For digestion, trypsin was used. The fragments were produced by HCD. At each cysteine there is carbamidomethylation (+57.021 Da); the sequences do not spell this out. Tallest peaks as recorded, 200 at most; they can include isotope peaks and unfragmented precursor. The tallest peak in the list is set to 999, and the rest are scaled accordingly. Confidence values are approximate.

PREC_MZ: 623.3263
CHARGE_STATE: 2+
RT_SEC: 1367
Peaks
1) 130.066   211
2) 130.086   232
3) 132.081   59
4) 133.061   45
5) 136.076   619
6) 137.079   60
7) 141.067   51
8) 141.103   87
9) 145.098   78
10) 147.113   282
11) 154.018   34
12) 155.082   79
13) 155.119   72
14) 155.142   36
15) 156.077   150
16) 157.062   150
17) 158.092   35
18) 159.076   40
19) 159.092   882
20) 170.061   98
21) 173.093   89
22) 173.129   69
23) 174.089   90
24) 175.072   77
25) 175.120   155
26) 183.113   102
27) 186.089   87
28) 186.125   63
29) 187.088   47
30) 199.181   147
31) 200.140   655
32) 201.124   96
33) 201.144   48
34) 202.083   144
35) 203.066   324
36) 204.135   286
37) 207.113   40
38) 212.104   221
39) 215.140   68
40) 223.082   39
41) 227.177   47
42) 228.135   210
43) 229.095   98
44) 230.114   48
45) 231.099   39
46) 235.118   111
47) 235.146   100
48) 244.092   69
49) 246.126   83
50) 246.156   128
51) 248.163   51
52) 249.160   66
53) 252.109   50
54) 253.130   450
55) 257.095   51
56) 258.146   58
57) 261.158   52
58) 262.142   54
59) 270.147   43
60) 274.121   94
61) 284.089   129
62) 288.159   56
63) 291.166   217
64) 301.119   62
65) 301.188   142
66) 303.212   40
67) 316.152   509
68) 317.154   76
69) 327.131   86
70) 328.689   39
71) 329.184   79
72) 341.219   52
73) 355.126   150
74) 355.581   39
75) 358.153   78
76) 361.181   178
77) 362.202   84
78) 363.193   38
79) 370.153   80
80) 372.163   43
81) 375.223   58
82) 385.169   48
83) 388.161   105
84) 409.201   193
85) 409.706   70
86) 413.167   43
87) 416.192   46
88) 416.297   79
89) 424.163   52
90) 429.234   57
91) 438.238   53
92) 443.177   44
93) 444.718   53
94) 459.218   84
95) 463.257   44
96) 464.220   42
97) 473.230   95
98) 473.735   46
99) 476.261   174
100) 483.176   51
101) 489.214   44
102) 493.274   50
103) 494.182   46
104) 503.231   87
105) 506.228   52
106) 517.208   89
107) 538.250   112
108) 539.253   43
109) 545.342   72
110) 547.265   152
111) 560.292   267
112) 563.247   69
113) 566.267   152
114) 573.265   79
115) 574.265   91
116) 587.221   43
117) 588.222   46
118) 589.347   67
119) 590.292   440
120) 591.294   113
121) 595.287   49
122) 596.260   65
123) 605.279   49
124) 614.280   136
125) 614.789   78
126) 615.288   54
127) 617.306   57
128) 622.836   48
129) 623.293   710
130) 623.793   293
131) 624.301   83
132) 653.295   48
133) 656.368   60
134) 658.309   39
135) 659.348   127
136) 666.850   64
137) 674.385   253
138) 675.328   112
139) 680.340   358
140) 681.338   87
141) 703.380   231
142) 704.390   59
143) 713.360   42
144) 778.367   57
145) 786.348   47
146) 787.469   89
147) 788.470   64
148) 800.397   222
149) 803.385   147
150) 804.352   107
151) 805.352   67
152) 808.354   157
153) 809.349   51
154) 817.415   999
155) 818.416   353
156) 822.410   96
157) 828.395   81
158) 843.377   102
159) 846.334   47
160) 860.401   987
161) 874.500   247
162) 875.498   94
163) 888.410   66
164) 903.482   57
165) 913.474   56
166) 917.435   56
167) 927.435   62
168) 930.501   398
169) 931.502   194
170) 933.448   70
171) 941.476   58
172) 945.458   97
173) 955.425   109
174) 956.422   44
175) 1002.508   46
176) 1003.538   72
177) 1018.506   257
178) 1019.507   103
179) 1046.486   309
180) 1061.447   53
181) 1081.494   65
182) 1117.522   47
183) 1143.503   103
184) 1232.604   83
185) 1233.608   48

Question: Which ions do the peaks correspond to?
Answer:
130.086 → y1-NH3
147.113 → y1
175.072 → a2
203.066 → b2
248.163 → y2
288.159 → a3
316.152 → b3
317.154 → b3 13C
341.219 → internal-IIN
362.202 → y3
429.234 → b4
459.218 → y4-NH3
573.265 → y5-NH3
590.292 → y5
591.294 → y5 13C
656.368 → b6
703.380 → y6
704.390 → y6 13C
800.397 → y7-NH3
817.415 → y7
818.416 → y7 13C
913.474 → y8-NH3
930.501 → y8
931.502 → y8 13C

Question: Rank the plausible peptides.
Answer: SDIININNNTK
Reliability: confident
Looks chimeric with: NSWGQQWGER [z=2] - y1 175.120, b2 202.083, y3 361.181, b3 388.161, y4 547.265, y5 675.328, y6 803.385, y7 860.401, y8 1046.486